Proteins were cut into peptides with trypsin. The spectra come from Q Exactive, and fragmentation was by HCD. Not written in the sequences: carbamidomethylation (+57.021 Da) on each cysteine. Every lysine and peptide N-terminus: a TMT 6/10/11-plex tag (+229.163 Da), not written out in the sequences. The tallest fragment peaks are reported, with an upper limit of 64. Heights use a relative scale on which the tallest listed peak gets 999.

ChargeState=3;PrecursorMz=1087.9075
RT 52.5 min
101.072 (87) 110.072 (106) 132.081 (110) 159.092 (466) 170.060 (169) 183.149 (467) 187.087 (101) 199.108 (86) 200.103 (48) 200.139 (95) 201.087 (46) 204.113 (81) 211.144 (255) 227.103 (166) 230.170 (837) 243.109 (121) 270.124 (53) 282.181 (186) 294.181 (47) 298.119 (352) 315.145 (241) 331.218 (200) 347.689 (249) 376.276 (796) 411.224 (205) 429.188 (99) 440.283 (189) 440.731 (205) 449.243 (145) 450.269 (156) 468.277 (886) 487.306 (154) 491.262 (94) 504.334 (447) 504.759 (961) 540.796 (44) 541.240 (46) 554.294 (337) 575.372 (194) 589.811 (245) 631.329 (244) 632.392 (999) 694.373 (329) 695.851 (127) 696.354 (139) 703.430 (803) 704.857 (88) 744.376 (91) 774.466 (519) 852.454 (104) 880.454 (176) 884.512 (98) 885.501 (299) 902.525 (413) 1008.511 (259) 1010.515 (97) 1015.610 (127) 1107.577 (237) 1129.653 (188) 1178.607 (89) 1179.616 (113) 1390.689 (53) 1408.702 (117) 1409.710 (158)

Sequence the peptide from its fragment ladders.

Taking the precursor at m/z 1087.9075 with its charge of 3+, we get a neutral mass of 3260.701 Da.

y ions: C-terminus first, starting mass water plus a proton (19.018):
y1 376.276: +357.258 = K(+229.16)
y2 504.334: +128.058 = Q
y3 575.372: +71.038 = A
y4 632.392: +57.020 = G
y5 703.430: +71.038 = A
y6 774.466: +71.036 = A
y7 902.525: +128.059 = Q
y8 1015.610: +113.085 = L/I
y9 1129.653: +114.043 = N
MH+ minus the last y ion: 2132.05 = residues not identified by this step

b series, read from the N-terminus, beginning at a proton (1.007):
b1 331.218: +330.211 = T with the terminal +229.16
b2 468.277: +137.059 = H
b4 694.373: +226.096 = a mass that would fit E + P
b5 880.454: +186.081 = W
b6 1008.511: +128.057 = Q
b7 1107.577: +99.066 = V
b8 1178.607: +71.030 = A
b10 1408.702: +230.095 = a mass that would fit E + T, or M + V

The complement of y 1129.653 lies 724.36 from b 1408.702: residues not identified by this step

Together the steps give TH(226.096 Da)WQVA(230.095 Da)(724.36 Da)NLQAAGAQK, with each open stretch written as its mass. Any L could be I.

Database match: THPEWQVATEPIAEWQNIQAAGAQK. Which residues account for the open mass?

The gap of 226.096 is PE, calculated 226.095.
The gap of 230.095 is TE, calculated 230.090.
The gap of 724.36 is PIAEWQ, calculated 724.354.
Total: 3260.698 Da calculated, 3260.701 Da from the precursor.

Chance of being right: 0.99
Assignments: y4 (632.39); b6^2+ (504.76); b2 (468.28); cleaved tag (230.17); y5 (703.43); y1 (376.28); y6 (774.47); int PI-CO (183.15); imm W (159.09); y2 (504.33); y7 (902.53); b7^2+ (554.29); b4 (694.37); y7-NH3 (885.50); b6 (1008.51); int PI (211.14); b4^2+ (347.69); b8^2+ (589.81); b9-H2O^2+ (631.33); int WQ (315.15); b7 (1107.58); int EPIA (411.22); b5^2+ (440.73); b1 (331.22); y3 (575.37); a2 (440.28); y9 (1129.65); int PIA (282.18); b5 (880.45); int PE (227.10); b10 13C (1409.71); b2-H2O (450.27); y2-NH3 (487.31); b10-H2O^2+ 13C (696.35); b10-H2O^2+ (695.85); y8 (1015.61); int QN (243.11); b10 (1408.70); b8 13C (1179.62); imm H (110.07); a5 (852.45); int WQN (429.19); b11-H2O^2+ (744.38); b8 (1178.61); b10^2+ (704.86); imm Q (101.07); int PE-CO (199.11); b10-H2O (1390.69); int QA (200.10); int PEWQ (541.24); int AE (201.09)